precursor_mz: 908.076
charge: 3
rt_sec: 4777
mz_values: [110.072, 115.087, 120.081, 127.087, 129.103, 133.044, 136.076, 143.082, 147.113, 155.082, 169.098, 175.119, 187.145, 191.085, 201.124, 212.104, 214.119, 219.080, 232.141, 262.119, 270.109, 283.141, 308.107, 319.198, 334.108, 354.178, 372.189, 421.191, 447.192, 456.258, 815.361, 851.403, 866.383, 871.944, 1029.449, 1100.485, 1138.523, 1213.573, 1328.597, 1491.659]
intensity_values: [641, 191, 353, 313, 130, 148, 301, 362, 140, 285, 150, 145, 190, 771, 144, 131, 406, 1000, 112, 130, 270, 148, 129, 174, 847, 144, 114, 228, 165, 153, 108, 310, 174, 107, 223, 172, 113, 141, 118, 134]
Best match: M[Oxidation]ADLC[Carbamidomethyl]FLVQHYDLAYSC[Carbamidomethyl]YHTAK [very high, 99%]
Calculated mass: 2721.2026 Da | Matched intensity: 69% | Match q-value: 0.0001 | Protein: Trafficking protein particle complex subunit 8 (TRAPPC8, Q9Y2L5) | Species: Homo sapiens | Neutral mass: 2721.206 Da
Ion assignments: 219.080 b2 | 334.108 b3 | 191.085 a2 | 110.072 H immonium | 120.081 F immonium | 136.076 Y immonium | 155.082 b2-64 | 270.109 b3-64 | 421.191 int(LC[Carbamidomethyl]F) | 1029.449 y8 | 866.383 y7 | 319.198 y3 | 1100.485 y9 | 447.192 b4 | 456.258 y4 | 133.044 C(cam) immonium | 201.124 y2-17 | 1213.573 y10 | 147.113 y1 | 1491.659 y12 | 129.103 y1-18 | 308.107 int(C[Carbamidomethyl]F) | 1328.597 y11 | 1138.523 y18(2+)

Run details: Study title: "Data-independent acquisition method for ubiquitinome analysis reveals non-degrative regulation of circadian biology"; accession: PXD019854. Species: Homo sapiens. Lysis in SDC buffer, reduction/alkylation, trypsin/LysC digestion; basic reversed-phase fractionation into 96 fractions concatenated into pools; K-ε-GG antibody diGly enrichment; nanoLC (50 cm C18) on Q Exactive HF-X, DDA Top12 HCD for library. Sample conditions: strain: U2OS; material: cells; treatment: MG132 (proteasome inhibitor); dose: 10 µM; time: 4 h; medium: DMEM with 10% fetal bovine serum; extract: diGly (K-ε-GG) antibody enrichment; fraction: pool P2. Protease: trypsin. The technique used to fragment the peptides was HCD.